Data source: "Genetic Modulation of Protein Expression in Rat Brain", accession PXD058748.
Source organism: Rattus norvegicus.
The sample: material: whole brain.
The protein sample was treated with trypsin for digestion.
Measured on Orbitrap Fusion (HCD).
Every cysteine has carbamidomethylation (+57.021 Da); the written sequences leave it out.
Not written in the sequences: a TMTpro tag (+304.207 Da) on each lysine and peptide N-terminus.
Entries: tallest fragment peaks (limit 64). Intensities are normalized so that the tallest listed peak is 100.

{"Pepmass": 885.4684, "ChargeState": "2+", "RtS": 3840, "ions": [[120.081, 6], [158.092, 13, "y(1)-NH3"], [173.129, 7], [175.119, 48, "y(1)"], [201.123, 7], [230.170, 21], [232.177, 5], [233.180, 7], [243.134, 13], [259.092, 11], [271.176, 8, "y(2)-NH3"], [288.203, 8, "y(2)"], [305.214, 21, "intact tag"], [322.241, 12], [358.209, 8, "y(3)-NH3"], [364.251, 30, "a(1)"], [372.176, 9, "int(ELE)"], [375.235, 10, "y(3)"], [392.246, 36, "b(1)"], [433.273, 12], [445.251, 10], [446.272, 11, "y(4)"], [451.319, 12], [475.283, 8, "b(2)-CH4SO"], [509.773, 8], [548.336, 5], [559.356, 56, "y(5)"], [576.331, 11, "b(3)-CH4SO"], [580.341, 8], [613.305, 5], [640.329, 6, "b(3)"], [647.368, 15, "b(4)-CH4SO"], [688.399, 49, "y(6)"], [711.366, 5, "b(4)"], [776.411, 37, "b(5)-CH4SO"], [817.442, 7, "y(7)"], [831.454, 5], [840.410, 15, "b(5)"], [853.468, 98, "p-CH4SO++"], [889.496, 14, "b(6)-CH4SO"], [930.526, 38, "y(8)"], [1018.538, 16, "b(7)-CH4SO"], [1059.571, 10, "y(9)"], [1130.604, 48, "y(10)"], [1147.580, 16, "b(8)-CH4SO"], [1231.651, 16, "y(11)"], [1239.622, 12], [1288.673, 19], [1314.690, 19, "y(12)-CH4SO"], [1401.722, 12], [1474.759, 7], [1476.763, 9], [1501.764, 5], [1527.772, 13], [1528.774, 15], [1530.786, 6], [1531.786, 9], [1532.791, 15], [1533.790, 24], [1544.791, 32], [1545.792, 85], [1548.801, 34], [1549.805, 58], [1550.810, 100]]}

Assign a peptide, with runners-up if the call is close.
#1 SM[Oxidation]TAELEELASIR (99%)

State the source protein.
SH3 and multiple ankyrin repeat domains protein 3 (Shank3, Q9JLU4), residues 694 to 706; number of other genes with the same peptide: 1.

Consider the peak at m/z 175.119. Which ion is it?
You are looking at y(1) at m/z 175.119, which corresponds to the last residue (R), charge 1+.